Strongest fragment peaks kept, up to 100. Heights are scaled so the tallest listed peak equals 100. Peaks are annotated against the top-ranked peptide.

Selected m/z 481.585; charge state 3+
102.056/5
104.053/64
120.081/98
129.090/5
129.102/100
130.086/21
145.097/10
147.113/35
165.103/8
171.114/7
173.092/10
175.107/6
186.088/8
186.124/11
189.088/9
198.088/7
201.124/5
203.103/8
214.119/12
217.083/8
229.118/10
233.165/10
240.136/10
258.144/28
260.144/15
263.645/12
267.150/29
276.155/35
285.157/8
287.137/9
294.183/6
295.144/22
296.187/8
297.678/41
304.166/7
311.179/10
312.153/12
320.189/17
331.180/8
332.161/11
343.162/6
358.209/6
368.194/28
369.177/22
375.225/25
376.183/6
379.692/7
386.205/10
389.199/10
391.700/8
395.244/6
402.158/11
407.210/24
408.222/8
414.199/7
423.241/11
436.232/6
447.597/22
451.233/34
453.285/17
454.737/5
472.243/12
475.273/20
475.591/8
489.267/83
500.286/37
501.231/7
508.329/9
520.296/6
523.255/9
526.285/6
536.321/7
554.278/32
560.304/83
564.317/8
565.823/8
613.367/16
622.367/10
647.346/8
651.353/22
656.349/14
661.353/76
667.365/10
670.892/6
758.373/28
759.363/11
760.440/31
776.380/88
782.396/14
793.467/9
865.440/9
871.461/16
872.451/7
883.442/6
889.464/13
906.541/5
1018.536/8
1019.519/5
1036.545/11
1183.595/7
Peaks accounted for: y1 +K (147.113); y2 +E (276.155); y3 +V (375.225); y4 +N (489.267); y5 +A (560.304); y6 +T (661.353); y6++ (331.180); y7 +D (776.380); y8 +L (889.464); y9 +F (1036.545); y10 +F (1183.595); y11++ +K (656.349); b2 +MK (260.144); b3 +F (407.210); b4 +F (554.278); b5 +L (667.365); b6 +D (782.396); b6++ (391.700); b7 +T (883.442); y1-H2O (129.102); y1-NH3 (130.086); y2-H2O (258.144); y4-NH3 (472.243); y7-H2O (758.373); y7-NH3 (759.363); y7-H2O++ (379.692); y8-H2O (871.461); y8-H2O++ (436.232); y9-H2O (1018.536); y9-NH3 (1019.519); y11-H2O++ (647.346); b3-H2O (389.199); b7-H2O (865.440); a4 (526.285); TA-CO internal (145.097); TA internal (173.092); AN internal (186.088); NV-CO internal (186.124); DT-CO internal (189.088); LD-CO internal (201.124); NV internal (214.119); DT internal (217.083); LD internal (229.118); FF-CO internal (267.150); ANV internal (285.157); TAN internal (287.137); FF internal (295.144); NVE internal (343.162); TANV internal (386.205); ANVE internal (414.199); KFF internal (423.241); FFLD internal (523.255); KFFL internal (536.321); imm(E) (102.056); imm(M) (104.053); imm(F) (120.081)
ID: MKFFLDTANVEK
Match confidence: 99%
Theoretical neutral mass: 1441.7275 Da; Intensity explained: 69%; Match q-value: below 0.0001; From protein: Probable transaldolase (tal, Q6LXP1); Organism: Methanococcus maripaludis; Observed mass: 1441.733 Da

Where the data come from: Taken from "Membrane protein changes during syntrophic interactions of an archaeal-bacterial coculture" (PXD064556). Organisms in this study: Nitratidesulfovibrio vulgaris str. Hildenborough and Methanococcus maripaludis S2. The sample: treatment: monoculture; material: whole cells; medium: CCMA medium, anaerobic, 37 °C; time: stationary phase. Digestion protease: trypsin. These are HCD spectra acquired on Orbitrap Exploris 480.